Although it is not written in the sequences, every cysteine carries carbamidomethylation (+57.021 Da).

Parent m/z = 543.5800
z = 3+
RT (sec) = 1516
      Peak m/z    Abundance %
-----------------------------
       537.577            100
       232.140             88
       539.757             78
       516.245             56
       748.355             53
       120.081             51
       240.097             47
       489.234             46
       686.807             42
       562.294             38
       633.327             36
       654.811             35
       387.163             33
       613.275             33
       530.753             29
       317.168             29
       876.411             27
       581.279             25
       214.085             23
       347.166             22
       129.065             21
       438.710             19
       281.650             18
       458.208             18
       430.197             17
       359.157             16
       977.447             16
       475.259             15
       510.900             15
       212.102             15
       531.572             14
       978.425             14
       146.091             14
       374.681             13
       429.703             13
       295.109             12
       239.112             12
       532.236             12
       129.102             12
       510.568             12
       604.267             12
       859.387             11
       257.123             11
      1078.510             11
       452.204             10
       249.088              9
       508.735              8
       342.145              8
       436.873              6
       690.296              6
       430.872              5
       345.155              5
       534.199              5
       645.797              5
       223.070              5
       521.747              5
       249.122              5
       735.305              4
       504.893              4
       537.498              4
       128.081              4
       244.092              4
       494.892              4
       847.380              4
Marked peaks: [(537.577, "parent-H2O+++"), (232.140, "y2"), (539.757, "y10++"), (748.355, "y7"), (120.081, "F immonium"), (240.097, "b2-NH3"), (489.234, "y9++"), (686.807, "y12++"), (562.294, "y5"), (633.327, "y6"), (654.811, "y12-CH4SO++"), (387.163, "b3-NH3"), (613.275, "y11++"), (530.753, "y10-H2O++"), (317.168, "y6++"), (876.411, "y8"), (581.279, "y11-CH4SO++"), (347.166, "y3"), (438.710, "y8++"), (281.650, "y5++"), (458.208, "y12+++"), (430.197, "y8-NH3++"), (475.259, "y4"), (374.681, "y7++"), (429.703, "y8-H2O++"), (295.109, "FM(ox) internal"), (239.112, "b2-H2O"), (604.267, "y11-H2O++"), (859.387, "y8-NH3"), (257.123, "b2"), (1078.510, "y10"), (249.088, "M(ox)T internal"), (690.296, "b12-H2O++"), (534.199, "b4-NH3"), (735.305, "b6-H2O"), (244.092, "QD internal")]
Plausible peptides:
#1 QQFM(ox)TTQDASKDGR (99%)
Chemical formula: C65H105N21O26S; Monoisotopic mass: 1627.7260 Da; Mass error: -4.8 ppm; Cleavages seen: 11 of 13; Protein: Secretagogin (SCGN, O76038); Protein positions: 64-77; Species: Homo sapiens; Neutral mass: 1627.718 Da; Order not shown by the fragments: G13-R14

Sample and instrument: Sampled organism(s): Homo sapiens. Digestion protease: trypsin. Method used for fragmentation: HCD.